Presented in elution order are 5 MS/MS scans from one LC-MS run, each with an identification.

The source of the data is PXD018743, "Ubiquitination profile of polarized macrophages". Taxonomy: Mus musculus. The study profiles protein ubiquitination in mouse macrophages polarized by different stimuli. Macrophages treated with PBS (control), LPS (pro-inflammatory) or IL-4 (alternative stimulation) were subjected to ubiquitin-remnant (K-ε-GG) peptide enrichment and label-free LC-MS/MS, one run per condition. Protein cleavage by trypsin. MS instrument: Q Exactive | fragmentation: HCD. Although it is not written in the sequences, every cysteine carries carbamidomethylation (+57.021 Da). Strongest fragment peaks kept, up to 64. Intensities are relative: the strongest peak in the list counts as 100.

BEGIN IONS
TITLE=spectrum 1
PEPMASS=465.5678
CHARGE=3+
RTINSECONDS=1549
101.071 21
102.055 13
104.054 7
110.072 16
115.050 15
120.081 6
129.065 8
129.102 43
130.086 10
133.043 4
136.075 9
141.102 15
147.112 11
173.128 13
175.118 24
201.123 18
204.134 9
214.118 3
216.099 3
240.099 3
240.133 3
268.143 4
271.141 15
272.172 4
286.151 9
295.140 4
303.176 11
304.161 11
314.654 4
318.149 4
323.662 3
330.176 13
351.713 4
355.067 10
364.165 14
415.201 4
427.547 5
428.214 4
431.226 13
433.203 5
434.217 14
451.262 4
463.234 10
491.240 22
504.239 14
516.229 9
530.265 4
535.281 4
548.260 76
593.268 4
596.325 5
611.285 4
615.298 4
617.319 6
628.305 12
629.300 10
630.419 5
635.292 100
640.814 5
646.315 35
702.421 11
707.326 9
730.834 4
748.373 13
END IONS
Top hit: SK(+114.04)TSQLSGGMQR at M+1, probability 99%
Peak identities: 101.071 is immonium Q, 104.054 is immonium M, 115.050 is int GG, 173.128 is int LS-CO, 175.118 is y(1), 201.123 is int LS, 216.099 is int SQ, 286.151 is y(2)-NH3, 303.176 is y(2), 314.654 is b(5)-H2O²⁺, 318.149 is y(6)²⁺, 323.662 is b(5)²⁺, 330.176 is b(2), 415.201 is b(7)-NH3²⁺, 431.226 is b(3), 434.217 is y(3), 491.240 is y(4), 548.260 is y(5), 628.305 is b(5)-H2O, 635.292 is y(6), 646.315 is b(5), 748.373 is y(7)

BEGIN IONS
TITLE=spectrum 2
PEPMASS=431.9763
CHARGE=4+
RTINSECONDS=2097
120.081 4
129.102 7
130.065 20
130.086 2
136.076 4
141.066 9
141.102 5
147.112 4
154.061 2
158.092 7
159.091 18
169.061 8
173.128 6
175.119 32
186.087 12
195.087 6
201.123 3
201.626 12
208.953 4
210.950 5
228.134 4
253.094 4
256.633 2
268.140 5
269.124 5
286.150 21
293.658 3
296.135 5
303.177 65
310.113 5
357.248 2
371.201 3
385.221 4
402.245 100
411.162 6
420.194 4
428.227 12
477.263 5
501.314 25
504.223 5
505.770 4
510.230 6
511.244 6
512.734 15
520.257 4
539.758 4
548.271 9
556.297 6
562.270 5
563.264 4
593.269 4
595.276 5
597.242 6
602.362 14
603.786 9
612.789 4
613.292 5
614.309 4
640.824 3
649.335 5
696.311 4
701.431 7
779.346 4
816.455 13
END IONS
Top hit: ANK(+114.04)WTGHN(+0.98)VTVVQR, probability 90%
Peak identities: 158.092 is a(2), 159.091 is immonium W, 169.061 is b(2)-NH3, 173.128 is int VT-CO, 175.119 is y(1), 186.087 is b(2), 195.087 is int GH, 201.123 is int VT, 201.626 is y(3)²⁺, 228.134 is int VQ, 253.094 is int HN(+0.98), 286.150 is y(2)-NH3, 296.135 is int TGH, 303.177 is y(2), 310.113 is int GHN(+0.98), 371.201 is y(10)³⁺, 385.221 is y(3)-NH3, 402.245 is y(3), 411.162 is int TGHN(+0.98), 428.227 is b(3), 477.263 is y(8)²⁺, 501.314 is y(4), 504.223 is b(8)-NH3²⁺, 505.770 is y(9)²⁺, 512.734 is b(8)²⁺, 556.297 is y(10)²⁺, 562.270 is b(9)²⁺, 602.362 is y(5), 603.786 is b(10)-H2O²⁺, 612.789 is b(10)²⁺, 613.292 is b(10)²⁺+i, 614.309 is b(4), 640.824 is y(11)-NH3²⁺, 649.335 is y(11)²⁺, 701.431 is y(6), 816.455 is y(7)

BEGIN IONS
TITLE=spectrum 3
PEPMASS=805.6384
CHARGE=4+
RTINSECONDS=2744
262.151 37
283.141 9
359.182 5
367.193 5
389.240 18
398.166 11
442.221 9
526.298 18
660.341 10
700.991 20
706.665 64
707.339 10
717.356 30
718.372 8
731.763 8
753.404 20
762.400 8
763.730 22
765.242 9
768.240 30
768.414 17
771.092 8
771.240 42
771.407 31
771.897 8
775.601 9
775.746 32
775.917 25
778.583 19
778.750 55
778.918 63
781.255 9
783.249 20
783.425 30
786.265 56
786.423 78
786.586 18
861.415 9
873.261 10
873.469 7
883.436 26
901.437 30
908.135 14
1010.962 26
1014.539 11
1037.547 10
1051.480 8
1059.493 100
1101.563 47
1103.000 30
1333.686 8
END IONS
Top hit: KAEAM(+15.99)LGPSLSPGQDSEGDSSYK(+114.04)NIHLEK at M+1, probability 90%
Peak identities: 283.141 is int PGQ, 359.182 is b(7)²⁺, 389.240 is y(3), 398.166 is int PGQD, 442.221 is b(9)-H2O²⁺, 526.298 is y(4), 660.341 is b(6), 706.665 is y(18)³⁺, 717.356 is b(7), 883.436 is b(9)-H2O, 901.437 is b(9), 1010.962 is y(17)²⁺, 1014.539 is b(10), 1059.493 is y(18)²⁺, 1101.563 is b(11), 1103.000 is y(19)²⁺

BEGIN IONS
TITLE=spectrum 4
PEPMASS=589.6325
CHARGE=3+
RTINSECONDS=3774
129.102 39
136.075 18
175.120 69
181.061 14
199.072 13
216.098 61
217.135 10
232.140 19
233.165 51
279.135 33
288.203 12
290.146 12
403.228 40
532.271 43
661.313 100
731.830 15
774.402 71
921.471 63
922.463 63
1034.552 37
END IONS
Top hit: SQDTGK(+114.04)LFIEELDR at M+2, probability 99%
Peak identities: 175.120 is y(1), 199.072 is b(2)-NH3, 216.098 is b(2), 290.146 is y(2), 403.228 is y(3), 532.271 is y(4), 661.313 is y(5), 774.402 is y(6), 921.471 is y(7), 1034.552 is y(8)

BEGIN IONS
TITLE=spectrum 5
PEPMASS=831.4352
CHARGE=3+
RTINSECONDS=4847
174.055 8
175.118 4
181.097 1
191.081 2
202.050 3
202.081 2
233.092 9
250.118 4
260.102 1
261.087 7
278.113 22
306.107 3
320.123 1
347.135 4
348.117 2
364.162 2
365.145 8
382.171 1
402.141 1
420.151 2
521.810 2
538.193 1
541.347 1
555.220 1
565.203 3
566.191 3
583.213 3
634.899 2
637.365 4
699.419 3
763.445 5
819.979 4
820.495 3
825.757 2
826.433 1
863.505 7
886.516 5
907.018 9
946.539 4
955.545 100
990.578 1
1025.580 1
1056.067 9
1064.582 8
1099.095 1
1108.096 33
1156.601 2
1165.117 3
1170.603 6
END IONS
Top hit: YNSW(+31.99)PSSLQELLRPTFPGVIR, probability 90%
Peak identities: 175.118 is y(1), 202.081 is int NS, 250.118 is a(2), 260.102 is b(2)-H2O, 261.087 is b(2)-NH3, 278.113 is b(2), 306.107 is int SW(+31.99), 347.135 is b(3)-H2O, 348.117 is b(3)-NH3, 365.145 is b(3), 402.141 is int NSW(+31.99)-H2O, 420.151 is int NSW(+31.99), 521.810 is y(9)²⁺, 541.347 is y(5), 555.220 is a(4), 565.203 is b(4)-H2O, 566.191 is b(4)-NH3, 583.213 is b(4), 634.899 is y(11)²⁺, 699.419 is y(12)²⁺, 763.445 is y(13)²⁺, 819.979 is y(14)²⁺, 825.757 is precursor-NH3³⁺, 863.505 is y(15)²⁺, 886.516 is y(8), 907.018 is y(16)²⁺, 946.539 is y(17)-H2O²⁺, 955.545 is y(17)²⁺, 1025.580 is y(9)-NH3, 1056.067 is y(18)-NH3²⁺, 1064.582 is y(18)²⁺, 1099.095 is y(19)-H2O²⁺, 1108.096 is y(19)²⁺, 1156.601 is y(20)-NH3²⁺, 1165.117 is y(20)²⁺